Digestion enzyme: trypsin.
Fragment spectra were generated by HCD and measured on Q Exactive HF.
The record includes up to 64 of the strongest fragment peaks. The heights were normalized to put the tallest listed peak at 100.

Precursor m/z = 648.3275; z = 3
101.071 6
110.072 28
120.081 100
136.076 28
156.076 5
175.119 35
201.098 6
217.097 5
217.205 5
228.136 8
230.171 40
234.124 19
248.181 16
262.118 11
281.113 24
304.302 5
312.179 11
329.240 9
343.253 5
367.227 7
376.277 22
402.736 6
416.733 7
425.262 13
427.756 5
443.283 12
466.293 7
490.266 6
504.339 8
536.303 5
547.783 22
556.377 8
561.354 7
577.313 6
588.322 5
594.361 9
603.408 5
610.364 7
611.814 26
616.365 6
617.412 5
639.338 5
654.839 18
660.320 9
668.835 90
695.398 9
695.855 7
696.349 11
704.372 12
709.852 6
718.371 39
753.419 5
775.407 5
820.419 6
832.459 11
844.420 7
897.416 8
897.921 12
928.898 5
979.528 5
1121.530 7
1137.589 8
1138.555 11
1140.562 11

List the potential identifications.
[+229.1629]-HVQTHFDQNVLNFD
Match confidence: confident, 99%
Close rivals: none found

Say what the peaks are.
mz,ion
101.071,immonium Q
110.072,immonium H
120.081,immonium F
230.171,tag ion
234.124,internal NF-CO
262.118,internal NF
281.113,y(2)
367.227,b(1)
416.733,b(5)++
466.293,b(2)
490.266,b(6)++
547.783,b(7)++
594.361,b(3)
611.814,b(8)++
660.320,b(9)-NH3++
668.835,b(9)++
695.398,b(4)
709.852,b(10)-NH3++
718.371,b(10)++
832.459,b(5)
979.528,b(6)

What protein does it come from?
Tax1-binding protein 1 homolog (Tax1bp1, Q66HA4), residues 800 to 813 (shared; other genes: 1).